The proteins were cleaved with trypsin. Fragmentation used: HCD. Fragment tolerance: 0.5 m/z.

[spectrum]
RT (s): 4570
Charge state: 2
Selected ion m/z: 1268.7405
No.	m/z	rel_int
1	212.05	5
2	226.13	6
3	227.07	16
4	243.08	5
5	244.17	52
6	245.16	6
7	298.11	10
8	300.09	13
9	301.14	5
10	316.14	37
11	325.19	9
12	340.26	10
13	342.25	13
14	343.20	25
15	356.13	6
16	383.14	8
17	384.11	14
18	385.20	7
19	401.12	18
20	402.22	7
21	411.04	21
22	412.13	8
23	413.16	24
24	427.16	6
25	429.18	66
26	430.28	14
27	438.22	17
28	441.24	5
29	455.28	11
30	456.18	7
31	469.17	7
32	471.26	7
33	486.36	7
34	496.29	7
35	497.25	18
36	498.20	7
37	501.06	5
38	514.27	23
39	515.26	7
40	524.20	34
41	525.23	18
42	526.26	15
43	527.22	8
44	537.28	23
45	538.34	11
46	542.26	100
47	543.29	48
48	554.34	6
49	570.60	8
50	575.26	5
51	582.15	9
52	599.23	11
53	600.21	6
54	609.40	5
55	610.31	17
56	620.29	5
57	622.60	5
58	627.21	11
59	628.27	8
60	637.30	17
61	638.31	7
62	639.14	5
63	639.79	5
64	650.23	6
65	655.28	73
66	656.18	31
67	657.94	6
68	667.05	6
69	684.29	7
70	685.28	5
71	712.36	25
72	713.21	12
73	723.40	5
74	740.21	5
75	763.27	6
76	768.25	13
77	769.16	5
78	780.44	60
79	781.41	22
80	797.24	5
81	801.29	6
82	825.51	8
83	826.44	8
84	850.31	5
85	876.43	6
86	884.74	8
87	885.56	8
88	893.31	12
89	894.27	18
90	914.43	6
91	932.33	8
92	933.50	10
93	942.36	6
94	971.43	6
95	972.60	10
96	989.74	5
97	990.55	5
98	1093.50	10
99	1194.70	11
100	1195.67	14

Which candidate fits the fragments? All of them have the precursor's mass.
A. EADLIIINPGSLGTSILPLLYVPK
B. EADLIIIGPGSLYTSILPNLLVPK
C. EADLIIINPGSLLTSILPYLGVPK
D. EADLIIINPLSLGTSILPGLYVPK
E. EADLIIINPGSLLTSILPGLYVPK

Which one? B, EADLIIIGPGSLYTSILPNLLVPK.

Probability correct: 0.99
Peaks accounted for: y2 (244.17) | y3 (343.20) | y7 (780.44) | y11 (1194.70) | b3 (316.14) | b4 (429.18) | b5 (542.26) | b6 (655.28) | b8 (825.51) | y2-H2O (226.13) | y2-NH3 (227.07) | y3-H2O (325.19) | b3-H2O (298.11) | b5-H2O (524.20) | b6-H2O (637.30) | a4 (401.12) | a5 (514.27) | b4 isotope (430.28) | b5 isotope (543.29) | b6 isotope (656.18) | y7 isotope (781.41)